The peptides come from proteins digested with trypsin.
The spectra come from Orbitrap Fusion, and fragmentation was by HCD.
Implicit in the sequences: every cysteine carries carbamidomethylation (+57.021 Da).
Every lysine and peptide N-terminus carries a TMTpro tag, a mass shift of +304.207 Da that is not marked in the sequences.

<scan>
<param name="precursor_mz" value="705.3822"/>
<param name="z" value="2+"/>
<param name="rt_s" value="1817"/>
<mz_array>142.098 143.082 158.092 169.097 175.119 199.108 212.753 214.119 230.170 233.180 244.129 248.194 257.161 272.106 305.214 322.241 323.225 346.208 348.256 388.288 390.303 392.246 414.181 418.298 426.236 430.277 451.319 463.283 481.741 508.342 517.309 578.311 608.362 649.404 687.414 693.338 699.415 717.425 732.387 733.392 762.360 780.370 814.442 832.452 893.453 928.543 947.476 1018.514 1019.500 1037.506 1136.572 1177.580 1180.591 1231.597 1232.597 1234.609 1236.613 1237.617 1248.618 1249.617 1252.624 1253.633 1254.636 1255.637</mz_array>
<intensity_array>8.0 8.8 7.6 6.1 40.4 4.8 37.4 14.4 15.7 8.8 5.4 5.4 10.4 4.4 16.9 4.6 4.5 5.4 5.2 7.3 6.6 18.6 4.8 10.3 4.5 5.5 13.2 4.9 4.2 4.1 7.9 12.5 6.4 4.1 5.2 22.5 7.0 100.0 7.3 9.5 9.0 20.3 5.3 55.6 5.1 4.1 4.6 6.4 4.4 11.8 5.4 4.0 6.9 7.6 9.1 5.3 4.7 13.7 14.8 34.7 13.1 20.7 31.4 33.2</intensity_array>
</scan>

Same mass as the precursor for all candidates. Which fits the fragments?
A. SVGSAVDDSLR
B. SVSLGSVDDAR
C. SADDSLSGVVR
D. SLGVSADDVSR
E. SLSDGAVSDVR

C
Matches (b and y ions) = 3 for A, 3 for B, 15 for C, 3 for D and 4 for E.

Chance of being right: 99%
Assignments: y1 (175.12); y4 (430.28); y5 (517.31); y7 (717.43); y8 (832.45); y9 (947.48); y10 (1018.51); b1 (392.25); b2 (463.28); b3 (578.31); b4 (693.34); b5 (780.37); b6 (893.45); b8 (1037.51); b9 (1136.57); y1-NH3 (158.09); y2-NH3 (257.16); y7-H2O (699.42); y8-H2O (814.44); b5-H2O (762.36); b8-H2O (1019.50); int. SGV (244.13); cleaved tag (305.21)